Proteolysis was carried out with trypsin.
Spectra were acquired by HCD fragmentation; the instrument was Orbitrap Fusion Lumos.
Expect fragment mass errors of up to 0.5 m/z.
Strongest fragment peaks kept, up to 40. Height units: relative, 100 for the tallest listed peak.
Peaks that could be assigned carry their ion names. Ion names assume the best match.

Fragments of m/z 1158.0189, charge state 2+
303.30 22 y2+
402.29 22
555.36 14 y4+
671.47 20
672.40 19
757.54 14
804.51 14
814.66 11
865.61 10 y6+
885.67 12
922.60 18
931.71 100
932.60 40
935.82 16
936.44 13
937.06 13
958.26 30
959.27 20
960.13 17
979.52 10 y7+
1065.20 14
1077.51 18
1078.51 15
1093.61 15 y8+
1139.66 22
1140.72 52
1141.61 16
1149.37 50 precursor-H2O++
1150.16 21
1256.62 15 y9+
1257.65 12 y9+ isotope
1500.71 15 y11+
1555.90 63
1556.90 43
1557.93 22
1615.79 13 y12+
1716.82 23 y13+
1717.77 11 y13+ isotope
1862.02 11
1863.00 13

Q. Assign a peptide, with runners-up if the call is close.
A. NKNELTDEDYNNFYHDKR
Estimated confidence: 99%

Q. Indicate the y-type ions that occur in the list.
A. y2, y4, y6, y7, y8, y9, y11, y12 and y13.

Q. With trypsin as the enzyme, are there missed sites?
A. Yes, 2: after K2 and K17.